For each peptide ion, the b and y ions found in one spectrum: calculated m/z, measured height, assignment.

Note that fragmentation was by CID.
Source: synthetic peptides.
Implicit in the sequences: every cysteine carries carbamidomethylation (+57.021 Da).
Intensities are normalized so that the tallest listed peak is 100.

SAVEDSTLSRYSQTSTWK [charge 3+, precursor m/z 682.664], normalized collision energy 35
258.145(6) (b3)
333.192(1) (y2)
387.187(3) (b4)
434.240(2) (y3)
500.740(1) (y8++)
502.214(2) (b5)
521.272(3) (y4)
523.759(7) (b10++)
578.791(8) (y9++)
589.246(2) (b6)
605.291(5) (b11++)
622.320(23) (y5)
648.807(5) (b12++)
712.836(2) (b13++)
729.373(7) (y12++)
750.378(7) (y6)
763.360(5) (b14++)
772.889(16) (y13++)
803.378(3) (b8)
806.876(1) (b15++)
830.402(46) (y14++)
837.410(8) (y7)
890.410(2) (b9)
894.924(100) (y15++)
944.458(97) (y16++)
950.440(2) (b17++)
979.976(1) (y17++)
1000.473(5) (y8)
1046.511(1) (b10)

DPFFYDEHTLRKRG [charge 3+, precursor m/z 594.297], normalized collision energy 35
213.087(2) (b2)
360.235(12) (y3)
365.738(1) (y6++)
434.267(5) (y7++)
498.789(18) (y8++)
507.224(7) (b4)
556.302(100) (y9++)
576.735(2) (b9++)
629.421(3) (y5)
637.834(76) (y10++)
670.287(2) (b5)
711.328(77) (b11++)
785.314(55) (b6)
914.357(1) (b7)

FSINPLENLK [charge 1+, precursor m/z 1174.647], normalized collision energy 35
374.240(8) (y3)
462.235(3) (b4)
503.282(14) (y4)
559.287(3) (b5)
616.366(3) (y5)
672.372(5) (b6)
713.419(100) (y6)
801.414(16) (b7)
827.462(35) (y7)
915.457(12) (b8)
940.546(13) (y8)
1027.578(5) (y9)
1028.541(38) (b9)

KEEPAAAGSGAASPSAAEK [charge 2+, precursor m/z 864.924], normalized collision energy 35
258.145(4) (b2)
347.193(4) (y3)
387.187(10) (b3)
418.230(1) (y4)
505.262(3) (y5)
520.754(2) (b12++)
555.277(6) (b5)
564.270(5) (b13++)
602.314(55) (y6)
623.307(1) (y15++)
626.314(29) (b6)
671.833(25) (y16++)
689.346(35) (y7)
691.831(2) (b16++)
697.352(30) (b7)
727.350(10) (b17++)
736.355(6) (y17++)
754.373(8) (b8)
760.384(18) (y8)
791.871(6) (b18++)
800.876(19) (y18++)
831.421(13) (y9)
841.405(17) (b9)
888.442(16) (y10)
898.427(1) (b10)
969.464(18) (b11)
975.474(13) (y11)
1032.496(77) (y12)
1040.501(24) (b12)
1103.533(45) (y13)
1127.533(30) (b13)
1174.570(18) (y14)
1224.585(2) (b14)
1245.607(5) (y15)
1342.660(100) (y16)
1382.655(5) (b16)
1453.692(18) (b17)
1471.702(2) (y17)
1582.734(7) (b18)
1600.745(5) (y18)

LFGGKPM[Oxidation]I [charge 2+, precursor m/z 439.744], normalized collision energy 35
261.160(34) (b2)
318.181(2) (b3)
374.197(3) (b7++)
376.190(1) (y3)
383.202(6) (y7++)
561.307(3) (y5)
618.328(100) (y6)
765.396(6) (y7)

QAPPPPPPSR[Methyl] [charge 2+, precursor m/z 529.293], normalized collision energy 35
332.692(1) (y6++)
381.219(2) (y7++)
429.745(100) (y8++)
470.272(1) (y4)
567.325(2) (y5)
664.378(2) (y6)
761.430(2) (y7)
858.483(2) (y8)